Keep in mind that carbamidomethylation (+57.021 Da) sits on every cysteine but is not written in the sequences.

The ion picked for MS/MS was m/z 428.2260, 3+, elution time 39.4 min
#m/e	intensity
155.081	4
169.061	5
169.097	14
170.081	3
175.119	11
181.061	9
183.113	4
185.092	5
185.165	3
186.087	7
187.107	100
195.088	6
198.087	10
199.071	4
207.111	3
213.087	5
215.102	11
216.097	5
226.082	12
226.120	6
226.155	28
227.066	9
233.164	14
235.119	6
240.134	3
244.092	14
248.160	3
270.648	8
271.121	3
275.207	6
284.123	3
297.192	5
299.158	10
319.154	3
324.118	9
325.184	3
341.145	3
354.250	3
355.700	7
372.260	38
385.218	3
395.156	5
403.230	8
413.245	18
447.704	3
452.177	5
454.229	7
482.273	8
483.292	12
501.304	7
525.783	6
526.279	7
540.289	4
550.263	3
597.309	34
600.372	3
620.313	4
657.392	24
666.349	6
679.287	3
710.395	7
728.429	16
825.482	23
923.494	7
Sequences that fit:
1. DVQDPAGVEPKK (99%)
Mods: none; Theoretical neutral mass: 1281.6565 Da; Precursor mass error: -0.2 ppm; Bond coverage: 8 of 11
Interpreted peaks: 187.107: a2, 372.260: y3, 226.155: internal PK, 657.392: y6, 825.482: y8, 413.245: y8²⁺, 728.429: y7, 244.092: internal QD, 169.097: internal PA, 483.292: y4-H2O, 215.102: b2, 501.304: y4, 526.279: y10-NH3²⁺, 454.229: internal PAGVE, 226.120: internal PAG, 525.783: y10-H2O²⁺, 275.207: y2, 213.087: internal DP, 216.097: internal QD-CO, 185.092: internal DP-CO, 325.184: internal PAGV, 284.123: internal DPA, 354.250: y3-H2O, 600.372: y5, 341.145: internal QDP

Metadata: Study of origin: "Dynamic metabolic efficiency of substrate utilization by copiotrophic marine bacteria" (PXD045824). Organisms in this study: Alteromonas macleodii and Ruegeria pomeroyi DSS-3. The sample: strain: DSS-3; material: cells; medium: glucose + acetate. Enzyme used for proteolysis: trypsin. Acquisition was done on Orbitrap Fusion.